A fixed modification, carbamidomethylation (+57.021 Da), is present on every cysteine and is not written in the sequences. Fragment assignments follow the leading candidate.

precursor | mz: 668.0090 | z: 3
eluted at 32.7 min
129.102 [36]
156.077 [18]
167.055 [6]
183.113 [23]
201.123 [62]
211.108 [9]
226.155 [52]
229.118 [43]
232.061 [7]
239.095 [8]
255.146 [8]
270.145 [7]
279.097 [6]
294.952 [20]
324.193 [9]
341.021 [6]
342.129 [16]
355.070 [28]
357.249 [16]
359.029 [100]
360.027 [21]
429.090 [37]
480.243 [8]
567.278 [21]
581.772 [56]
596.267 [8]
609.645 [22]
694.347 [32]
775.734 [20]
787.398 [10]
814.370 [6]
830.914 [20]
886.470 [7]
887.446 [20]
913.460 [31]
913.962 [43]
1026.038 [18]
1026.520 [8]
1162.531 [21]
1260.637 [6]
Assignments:
156.077 → y1
255.146 → y2
596.267 → y5
1162.531 → y10
581.772 → y10^2
694.347 → y12^2
787.398 → y14^2
830.914 → y15^2
887.446 → y16^2
229.118 → b2
211.108 → b2-H2O
324.193 → b3-H2O
1260.637 → b12-H2O
201.123 → a2
342.129 → PED internal
567.278 → PPEDK internal
Matches: {"EVISSVPKPPEDKPEDVH": "90%"}
Chemical formula: C88H140N22O31; Cleavages seen: 8 of 17; Protein's organism: Homo sapiens; Measured neutral mass: 2001.005 Da; Stretches of unproven order: E1-V2, S5-V6, P7-K8, P9-K13, P14-D16

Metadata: Sample origin: Homo sapiens. The method of fragmentation was HCD.